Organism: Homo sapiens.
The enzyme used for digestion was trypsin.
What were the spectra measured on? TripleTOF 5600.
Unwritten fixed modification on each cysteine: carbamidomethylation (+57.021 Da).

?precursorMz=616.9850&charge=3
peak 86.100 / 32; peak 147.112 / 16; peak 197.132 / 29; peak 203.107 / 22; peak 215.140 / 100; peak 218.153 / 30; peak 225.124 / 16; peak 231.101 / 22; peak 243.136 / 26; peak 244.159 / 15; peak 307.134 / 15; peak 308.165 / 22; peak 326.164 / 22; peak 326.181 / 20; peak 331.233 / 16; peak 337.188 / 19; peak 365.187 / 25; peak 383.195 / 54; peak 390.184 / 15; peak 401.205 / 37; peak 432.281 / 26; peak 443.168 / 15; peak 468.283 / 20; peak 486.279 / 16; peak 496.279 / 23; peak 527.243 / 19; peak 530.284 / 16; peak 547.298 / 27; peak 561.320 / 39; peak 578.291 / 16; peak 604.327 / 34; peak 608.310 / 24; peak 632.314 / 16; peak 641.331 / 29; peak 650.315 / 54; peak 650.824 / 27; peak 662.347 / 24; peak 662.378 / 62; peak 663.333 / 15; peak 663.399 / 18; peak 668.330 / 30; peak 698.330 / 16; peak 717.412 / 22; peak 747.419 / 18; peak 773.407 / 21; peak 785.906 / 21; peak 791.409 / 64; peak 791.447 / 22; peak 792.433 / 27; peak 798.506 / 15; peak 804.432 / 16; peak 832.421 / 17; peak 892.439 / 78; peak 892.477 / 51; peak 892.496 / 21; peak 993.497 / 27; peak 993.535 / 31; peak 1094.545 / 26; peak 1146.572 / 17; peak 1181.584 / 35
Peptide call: EITGIGPSTTTETETIAK
Probability correct: 99%
Alternatives: none close
PTMs: none | Chemical formula: C78H133N19O32 | Calculated monoisotopic mass: 1847.9364 Da | Precursor mass error: -1.7 ppm | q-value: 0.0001 | Species: Homo sapiens
Peaks accounted for:
peak 86.100 / 32 <?>; peak 147.112 / 16 <y1>; peak 197.132 / 29 <?>; peak 203.107 / 22 <?>; peak 215.140 / 100 <a2>; peak 218.153 / 30 <y2>; peak 225.124 / 16 <b2-H2O>; peak 231.101 / 22 <?>; peak 243.136 / 26 <b2>; peak 244.159 / 15 <?>; peak 307.134 / 15 <?>; peak 308.165 / 22 <?>; peak 326.164 / 22 <?>; peak 326.181 / 20 <?>; peak 331.233 / 16 <y3>; peak 337.188 / 19 <?>; peak 365.187 / 25 <?>; peak 383.195 / 54 <b4-H2O>; peak 390.184 / 15 <?>; peak 401.205 / 37 <b4>; peak 432.281 / 26 <y4>; peak 443.168 / 15 <?>; peak 468.283 / 20 <?>; peak 486.279 / 16 <?>; peak 496.279 / 23 <b5-H2O>; peak 527.243 / 19 <?>; peak 530.284 / 16 <?>; peak 547.298 / 27 <?>; peak 561.320 / 39 <y5>; peak 578.291 / 16 <?>; peak 604.327 / 34 <?>; peak 608.310 / 24 <?>; peak 632.314 / 16 <?>; peak 641.331 / 29 <?>; peak 650.315 / 54 <?>; peak 650.824 / 27 <?>; peak 662.347 / 24 <?>; peak 662.378 / 62 <y6>; peak 663.333 / 15 <?>; peak 663.399 / 18 <?>; peak 668.330 / 30 <y13++>; peak 698.330 / 16 <?>; peak 717.412 / 22 <?>; peak 747.419 / 18 <?>; peak 773.407 / 21 <y7-H2O>; peak 785.906 / 21 <?>; peak 791.409 / 64 <y7>; peak 791.447 / 22 <?>; peak 792.433 / 27 <?>; peak 798.506 / 15 <?>; peak 804.432 / 16 <?>; peak 832.421 / 17 <?>; peak 892.439 / 78 <?>; peak 892.477 / 51 <y8>; peak 892.496 / 21 <?>; peak 993.497 / 27 <y9>; peak 993.535 / 31 <?>; peak 1094.545 / 26 <y10>; peak 1146.572 / 17 <?>; peak 1181.584 / 35 <y11>